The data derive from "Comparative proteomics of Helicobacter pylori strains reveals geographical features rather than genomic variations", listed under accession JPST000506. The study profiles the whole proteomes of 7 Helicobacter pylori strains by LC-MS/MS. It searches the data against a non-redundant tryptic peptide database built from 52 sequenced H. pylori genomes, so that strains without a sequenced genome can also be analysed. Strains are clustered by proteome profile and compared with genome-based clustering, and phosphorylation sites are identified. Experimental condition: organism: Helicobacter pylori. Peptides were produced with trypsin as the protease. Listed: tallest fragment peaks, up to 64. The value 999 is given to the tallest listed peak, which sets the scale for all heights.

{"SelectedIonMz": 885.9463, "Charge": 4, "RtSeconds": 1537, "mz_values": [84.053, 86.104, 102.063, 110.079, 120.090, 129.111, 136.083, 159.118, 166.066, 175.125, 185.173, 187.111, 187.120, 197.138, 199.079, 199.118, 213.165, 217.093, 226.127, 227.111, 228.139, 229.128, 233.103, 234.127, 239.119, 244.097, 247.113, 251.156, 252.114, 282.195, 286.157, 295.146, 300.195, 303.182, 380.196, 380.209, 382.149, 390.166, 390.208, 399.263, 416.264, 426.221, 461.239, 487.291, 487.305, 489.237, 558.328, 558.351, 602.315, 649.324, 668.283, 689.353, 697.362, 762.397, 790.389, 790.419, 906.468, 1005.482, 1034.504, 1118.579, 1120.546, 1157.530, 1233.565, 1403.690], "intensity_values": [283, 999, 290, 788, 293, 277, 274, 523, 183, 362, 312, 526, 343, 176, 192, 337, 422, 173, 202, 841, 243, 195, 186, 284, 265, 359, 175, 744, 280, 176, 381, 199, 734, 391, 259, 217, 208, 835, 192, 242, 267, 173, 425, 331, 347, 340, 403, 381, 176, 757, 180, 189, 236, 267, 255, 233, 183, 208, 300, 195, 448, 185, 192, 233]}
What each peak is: 300.195 b3, 187.111 b2, 461.239 y4, 399.263 b4, 1403.690 y13, 229.128 y2-NH3, 1233.565 y11, 1157.530 y20++
Candidate: SVIVLPEYVINPFFHHNMGLDVNEISDQSAR
Posterior probability: 0.60